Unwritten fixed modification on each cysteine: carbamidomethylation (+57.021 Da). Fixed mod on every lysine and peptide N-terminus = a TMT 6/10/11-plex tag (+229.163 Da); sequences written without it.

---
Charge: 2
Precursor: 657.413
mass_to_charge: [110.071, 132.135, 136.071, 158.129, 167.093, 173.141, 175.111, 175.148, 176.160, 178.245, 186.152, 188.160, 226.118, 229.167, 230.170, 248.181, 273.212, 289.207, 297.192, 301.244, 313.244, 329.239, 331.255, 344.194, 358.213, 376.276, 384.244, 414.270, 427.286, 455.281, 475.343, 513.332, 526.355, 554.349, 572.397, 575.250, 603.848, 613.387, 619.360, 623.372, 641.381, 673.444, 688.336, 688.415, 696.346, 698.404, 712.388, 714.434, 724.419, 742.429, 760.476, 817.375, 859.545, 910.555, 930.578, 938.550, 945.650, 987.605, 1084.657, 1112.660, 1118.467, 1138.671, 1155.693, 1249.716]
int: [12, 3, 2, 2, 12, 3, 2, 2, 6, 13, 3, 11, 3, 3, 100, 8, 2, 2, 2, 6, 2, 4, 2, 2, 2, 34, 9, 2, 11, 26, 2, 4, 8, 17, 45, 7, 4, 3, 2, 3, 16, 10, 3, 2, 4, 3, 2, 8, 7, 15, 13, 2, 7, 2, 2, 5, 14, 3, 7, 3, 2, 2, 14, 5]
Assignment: PGAVSTPVK
Estimated confidence: confident, 99%
Modifications: only the fixed ones
Monoisotopic mass: 1312.8120 Da
Share of listed intensity explained: 65%
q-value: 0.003
Source protein: Tight junction protein 1 (TJP1, Q07157)
Residues: 349-357
Residues the ladder does not order: none
Peak identities: 230.170 -> cleaved tag | 572.397 -> y3 | 376.276 -> y1 | 455.281 -> b3 | 554.349 -> b4 | 641.381 -> b5 | 742.429 -> b6 | 760.476 -> y5 | 427.286 -> a3 | 673.444 -> y4 | 384.244 -> b2 | 714.434 -> a6 | 526.355 -> a4 | 724.419 -> b6-H2O | 859.545 -> y6 | 938.550 -> b8 | 623.372 -> b5-H2O | 987.605 -> y8 | 613.387 -> a5 | 930.578 -> y7 | 475.343 -> y2 | 910.555 -> a8

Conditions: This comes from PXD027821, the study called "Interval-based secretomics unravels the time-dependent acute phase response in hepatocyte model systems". Organism(s): Homo sapiens. Sample details: material: secretome (cell culture supernatant). The sample was digested using trypsin. Instrument: Q Exactive.